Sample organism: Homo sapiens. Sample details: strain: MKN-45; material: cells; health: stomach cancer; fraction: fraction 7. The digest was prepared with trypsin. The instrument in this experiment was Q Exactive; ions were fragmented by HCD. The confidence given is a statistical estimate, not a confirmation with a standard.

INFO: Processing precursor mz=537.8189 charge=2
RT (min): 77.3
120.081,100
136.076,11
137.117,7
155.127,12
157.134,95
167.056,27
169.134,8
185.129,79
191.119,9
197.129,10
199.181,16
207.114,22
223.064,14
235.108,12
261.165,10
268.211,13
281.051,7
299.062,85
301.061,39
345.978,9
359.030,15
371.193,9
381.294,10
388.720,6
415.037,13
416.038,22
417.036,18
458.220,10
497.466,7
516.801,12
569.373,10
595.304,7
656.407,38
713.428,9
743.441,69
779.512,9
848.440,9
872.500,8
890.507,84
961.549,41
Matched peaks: y(1) +K[Label:13C(6)15N(2)] (155.13), y(2) +L (268.21), y(3) +L (381.29), y(5) +TS (569.37), y(6) +S (656.41), y(7) +S (743.44), y(8) +F (890.51), y(9) +A (961.55), b(2) +IA (185.13), y(1)-H2O (137.12), y(8)-H2O (872.50), a(2) (157.13), FS-CO internal (207.11), FS internal (235.11), F immonium (120.08)
Call: IAFSSTSLLK[Label:13C(6)15N(2)] [secure]
Molecular formula: C43[13C]6H83N9[15N]2O15 | Monoisotopic mass: 1073.6212 Da | Explained intensity: 61% | Organism: Homo sapiens | Measured neutral mass: 1073.623 Da | Order not fixed by the main ion series: T6-S7